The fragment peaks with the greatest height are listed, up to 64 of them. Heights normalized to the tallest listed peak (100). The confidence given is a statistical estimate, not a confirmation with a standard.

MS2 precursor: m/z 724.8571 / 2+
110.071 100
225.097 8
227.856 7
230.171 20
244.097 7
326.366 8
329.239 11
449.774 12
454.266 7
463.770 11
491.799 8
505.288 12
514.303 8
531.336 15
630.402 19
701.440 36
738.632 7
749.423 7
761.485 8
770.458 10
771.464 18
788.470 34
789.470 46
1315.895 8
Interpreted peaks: {"110.071": "H immonium", "701.440": "b5", "788.470": "b6", "230.171": "whole tag", "630.402": "b4", "531.336": "b3", "329.239": "b1", "770.458": "b6-18", "225.097": "internal SH", "454.266": "b7-18^2"}
Plausible peptides:
#1 (+229.16)-VTTVASHTSDSD (75%)

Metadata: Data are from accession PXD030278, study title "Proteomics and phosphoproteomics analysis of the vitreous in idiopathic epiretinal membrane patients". The sample was sourced from Homo sapiens. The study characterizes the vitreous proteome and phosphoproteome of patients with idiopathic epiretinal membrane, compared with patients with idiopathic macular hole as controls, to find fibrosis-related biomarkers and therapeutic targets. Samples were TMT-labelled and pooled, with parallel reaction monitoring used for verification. The sample: material: vitreous humor. Protease: trypsin. Instrument: Orbitrap Exploris 480; fragmentation: HCD.